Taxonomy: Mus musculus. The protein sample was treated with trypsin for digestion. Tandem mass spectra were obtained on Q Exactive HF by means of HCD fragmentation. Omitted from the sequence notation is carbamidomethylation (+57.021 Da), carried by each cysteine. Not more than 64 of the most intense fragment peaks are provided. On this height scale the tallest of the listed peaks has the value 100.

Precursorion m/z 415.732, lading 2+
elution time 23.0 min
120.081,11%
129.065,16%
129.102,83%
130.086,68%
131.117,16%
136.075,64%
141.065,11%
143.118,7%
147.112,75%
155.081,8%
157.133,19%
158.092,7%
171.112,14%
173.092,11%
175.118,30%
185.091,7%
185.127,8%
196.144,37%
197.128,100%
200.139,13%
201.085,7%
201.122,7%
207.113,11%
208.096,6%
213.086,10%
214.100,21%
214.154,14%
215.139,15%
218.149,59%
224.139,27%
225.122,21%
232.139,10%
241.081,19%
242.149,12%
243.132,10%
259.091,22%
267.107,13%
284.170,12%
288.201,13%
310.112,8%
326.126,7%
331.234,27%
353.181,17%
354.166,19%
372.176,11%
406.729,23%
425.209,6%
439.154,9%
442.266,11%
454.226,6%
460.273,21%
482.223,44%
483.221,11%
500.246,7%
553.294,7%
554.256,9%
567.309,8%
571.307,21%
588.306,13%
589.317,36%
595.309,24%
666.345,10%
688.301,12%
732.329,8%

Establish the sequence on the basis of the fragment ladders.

Precursor neutral mass is 829.449 Da (m/z 415.732, charge state 2+).

y ladder, starting at 19.018 for water plus a proton, read from the C-terminus:
y1 147.112: +128.094 = K
y2 218.149: +71.037 = A
y3 331.234: +113.085 = L/I
y4 460.273: +129.039 = E
y5 589.317: +129.044 = E
Subtract the last y ion from the whole peptide (MH+): 241.14 = tentatively L/I + Q, order unknown

Putting the steps together: [241.14]EELAK. This is not a full sequence. Read L as L or I.

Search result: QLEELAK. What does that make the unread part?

241.14: QL, 241.143 by calculation
Its calculated mass is 829.455 Da, and the precursor gives 829.449.

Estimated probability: 99%
Matched peaks: 129.102 is y1-H2O | 130.086 is y1-NH3 | 147.112 is y1 | 157.133 is internal LA-CO | 185.127 is internal LA | 200.139 is y2-H2O | 201.122 is y2-NH3 | 214.154 is a2 | 215.139 is internal LE-CO | 218.149 is y2 | 224.139 is b2-H2O | 225.122 is b2-NH3 | 241.081 is internal EE-H2O | 242.149 is b2 | 243.132 is internal LE | 259.091 is internal EE | 331.234 is y3 | 353.181 is b3-H2O | 354.166 is b3-NH3 | 372.176 is internal LEE | 406.729 is precursor-H2O++ | 442.266 is y4-H2O | 460.273 is y4 | 482.223 is b4-H2O | 571.307 is y5-H2O | 589.317 is y5 | 595.309 is b5-H2O | 666.345 is b6-H2O